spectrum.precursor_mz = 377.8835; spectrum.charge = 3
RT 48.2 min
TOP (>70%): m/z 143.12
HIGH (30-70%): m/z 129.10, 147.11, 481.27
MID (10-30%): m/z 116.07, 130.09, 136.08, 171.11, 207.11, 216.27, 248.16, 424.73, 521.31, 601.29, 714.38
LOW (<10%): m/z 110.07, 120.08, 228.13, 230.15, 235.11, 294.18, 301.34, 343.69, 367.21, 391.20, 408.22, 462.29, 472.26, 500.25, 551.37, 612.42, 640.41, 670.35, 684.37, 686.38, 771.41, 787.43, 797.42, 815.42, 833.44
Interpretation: KTQAASVEAVK
Estimated probability: 0.90
Alternatives: none in contention
PTMs: none
Elemental formula: C48H86N14O17
Calculated monoisotopic mass: 1130.6295 Da
Matched intensity: 23%
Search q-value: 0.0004
Protein match: DNA polymerase delta subunit 2 (Pold2, O35654)
Species: Mus musculus
Measured neutral mass: 1130.629 Da
Marked peaks:
129.10  y1-18
130.09  y1-17
147.11  y1
230.15  b2
343.69  b7^2
686.38  b7
787.43  a8
797.42  b8-18
815.42  b8

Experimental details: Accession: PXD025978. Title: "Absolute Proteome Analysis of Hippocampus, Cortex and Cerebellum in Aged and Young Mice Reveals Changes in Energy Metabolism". The sample was obtained from Mus musculus. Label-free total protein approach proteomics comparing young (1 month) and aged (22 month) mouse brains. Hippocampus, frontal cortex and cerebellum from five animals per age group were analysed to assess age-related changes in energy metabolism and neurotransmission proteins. Experimental condition: strain: C57BL/10J; extract: SDS lysate, MED FASP LysC and trypsin digest. Proteins were proteolysed with trypsin. Tandem mass spectra were obtained on Q Exactive HF by means of HCD fragmentation.